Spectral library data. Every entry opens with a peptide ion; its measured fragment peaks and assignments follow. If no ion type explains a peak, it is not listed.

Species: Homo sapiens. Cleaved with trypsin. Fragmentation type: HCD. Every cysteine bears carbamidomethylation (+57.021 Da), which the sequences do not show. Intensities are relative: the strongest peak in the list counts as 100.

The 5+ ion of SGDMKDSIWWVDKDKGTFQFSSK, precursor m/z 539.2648
117.07:12 <a2>
120.08:100 <imm F>
129.10:28 <y1-H2O>
130.09:6 <y1-NH3>
145.06:13 <b2>
147.11:8 <y1>
159.09:59 <imm W>
234.15:5 <y2>
260.09:5 <b3>
321.18:6 <y3>
596.31:5 <y5>
620.31:6 <y15 3+>
636.84:5 <y11 2+>
743.88:12 <y13 2+>
744.39:12 <y13 2+ isotope>
828.42:4 <y14-NH3 2+>
836.92:12 <y14 2+>
901.45:5 <y8>
Estimated confidence: 99%

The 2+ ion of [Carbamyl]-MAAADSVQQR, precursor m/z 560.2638
101.07:2 <imm Q>
104.05:30 <imm M>
115.09:8 <internal AA-CO>
143.08:14 <internal AA>
147.06:31 <a1>
175.05:87 <b1>
175.12:12 <y1>
214.12:4 <internal AAA>
228.13:2 <internal VQ>
246.09:100 <b2>
258.11:4 <internal AAD>
286.15:2 <y2-NH3>
289.13:5 <a3>
303.18:10 <y2>
317.13:53 <b3>
329.15:6 <internal AAAD>
388.17:9 <b4>
402.20:3 <y7 2+>
414.21:2 <y3-NH3>
431.24:19 <y3>
437.72:2 <y8 2+>
530.30:13 <y4>
617.34:37 <y5>
714.35:3 <y6-H2O>
715.34:3 <y6-NH3>
732.36:64 <y6>
785.39:3 <y7-H2O>
786.37:2 <y7-NH3>
803.40:69 <y7>
874.44:44 <y8>
945.47:40 <y9>
Estimated confidence: 99%

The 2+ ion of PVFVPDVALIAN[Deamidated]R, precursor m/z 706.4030
120.08:12 <imm F>
158.09:2 <y1-NH3>
169.13:73 <a2>
175.12:19 <y1>
197.13:91 <b2>
213.09:6 <internal PD>
219.15:17 <internal VF-CO>
247.15:5 <internal VF>
312.16:5 <internal VPD>
344.20:85 <b3>
361.19:2 <y3>
383.19:5 <internal PDVA>
415.27:21 <a4>
443.27:10 <b4>
474.27:3 <y4>
496.28:7 <internal PDVAL>
587.36:2 <y5>
609.36:2 <internal PDVALI>
658.39:5 <y6>
757.46:32 <y7>
872.49:2 <y8>
951.54:3 <y9-H2O>
969.54:100 <y9>
1068.61:11 <y10>
1215.69:16 <y11>
Estimated confidence: 99%

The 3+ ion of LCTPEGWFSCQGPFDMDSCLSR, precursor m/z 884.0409
101.07:22 <imm Q>
120.08:100 <imm F>
127.09:13 <internal GP-CO>
133.04:24 <imm C(cam)>
155.08:14 <internal GP>
159.09:17 <imm W>
175.12:26 <y1>
227.10:15 <internal PE>
248.07:19 <internal SC>
262.15:35 <y2>
274.12:36 <b2>
284.13:17 <internal PEG>
289.10:28 <internal CQ>
360.16:17 <y6-H2O 2+>
375.17:26 <b3>
375.24:13 <y3>
470.20:15 <internal PEGW>
523.20:11 <internal FSCQ>
535.27:23 <y4>
614.26:39 <y10 2+>
617.27:18 <internal PEGWF>
622.30:66 <y5>
642.77:14 <y11 2+>
643.27:16 <y11 2+ isotope>
737.33:69 <y6>
826.35:18 <b7-H2O>
844.37:41 <b7>
868.37:62 <y7>
903.87:13 <y15 2+>
983.40:76 <y8>
991.44:17 <b8>
1130.47:31 <y9>
1227.52:87 <y10>
1284.54:93 <y11>
1395.58:17 <y12-NH3>
1412.59:12 <y12>
Estimated confidence: 99%

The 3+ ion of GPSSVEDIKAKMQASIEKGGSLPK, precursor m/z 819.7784
127.09:39 <a2>
129.10:42 <y1-H2O>
147.11:23 <y1>
155.08:34 <b2>
201.12:27 <internal SI>
226.16:21 <y2-H2O>
242.11:27 <b3>
244.17:100 <y2>
311.14:24 <b4-H2O>
400.22:19 <a5>
410.20:22 <b5-H2O>
428.22:17 <b5>
535.30:20 <y11-NH3 2+>
558.33:27 <y6>
739.41:25 <y21 3+>
772.93:16 <y15 2+>
773.43:20 <y15 2+ isotope>
785.37:25 <b8>
813.78:42 <precursor-H2O 3+>
815.46:34 <y8>
836.98:35 <y16 2+>
893.52:33 <y17 2+>
951.03:46 <y18 2+>
1007.04:22 <y19-NH3 2+>
1065.09:29 <y20 2+>
1086.63:30 <y11>
1107.58:53 <b22 2+>
1152.12:43 <y22 2+>
Estimated confidence: 99%

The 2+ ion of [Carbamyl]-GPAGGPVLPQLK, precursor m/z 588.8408
101.07:7 <imm Q>
129.10:27 <y1-H2O>
147.11:17 <y1>
198.09:95 <b2>
212.10:7 <internal GGP>
226.12:36 <internal PAG>
241.13:26 <a3>
269.12:61 <b3>
283.14:27 <internal PAGG>
326.15:26 <b4>
339.20:12 <internal LPQ>
383.17:26 <b5>
397.76:14 <y7 2+>
485.31:100 <y4>
538.83:49 <y11 2+>
598.39:15 <y5>
794.51:57 <y7>
851.54:40 <y8>
908.56:92 <y9>
979.59:26 <y10>
Estimated confidence: 99%